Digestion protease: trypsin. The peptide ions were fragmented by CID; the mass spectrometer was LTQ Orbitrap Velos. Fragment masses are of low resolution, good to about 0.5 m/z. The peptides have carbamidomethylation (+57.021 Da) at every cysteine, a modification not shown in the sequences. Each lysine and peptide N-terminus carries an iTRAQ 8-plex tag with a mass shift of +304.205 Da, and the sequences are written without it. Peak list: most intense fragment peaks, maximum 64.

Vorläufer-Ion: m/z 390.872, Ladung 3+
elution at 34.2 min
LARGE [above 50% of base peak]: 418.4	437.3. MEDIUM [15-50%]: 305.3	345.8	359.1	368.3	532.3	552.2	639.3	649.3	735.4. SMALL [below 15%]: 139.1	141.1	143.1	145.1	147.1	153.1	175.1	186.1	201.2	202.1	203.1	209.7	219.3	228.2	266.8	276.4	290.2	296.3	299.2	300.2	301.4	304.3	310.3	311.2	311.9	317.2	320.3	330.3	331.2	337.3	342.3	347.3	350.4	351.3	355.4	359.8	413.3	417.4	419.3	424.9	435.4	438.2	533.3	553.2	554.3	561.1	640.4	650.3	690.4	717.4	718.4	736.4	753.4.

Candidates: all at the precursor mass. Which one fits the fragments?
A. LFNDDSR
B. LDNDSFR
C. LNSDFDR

Option C.

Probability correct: 0.99
Explained peaks: 175.1 (y1), 266.8 (b2^2), 290.2 (y2), 320.3 (y5^2), 418.4 (b1), 419.3 (b1+i), 437.3 (y3), 438.2 (y3+i), 532.3 (b2), 533.3 (b2+i), 552.2 (y4), 553.2 (y4+i), 639.3 (y5), 640.4 (y5+i), 735.4 (y6-18), 736.4 (y6-18+i), 753.4 (y6)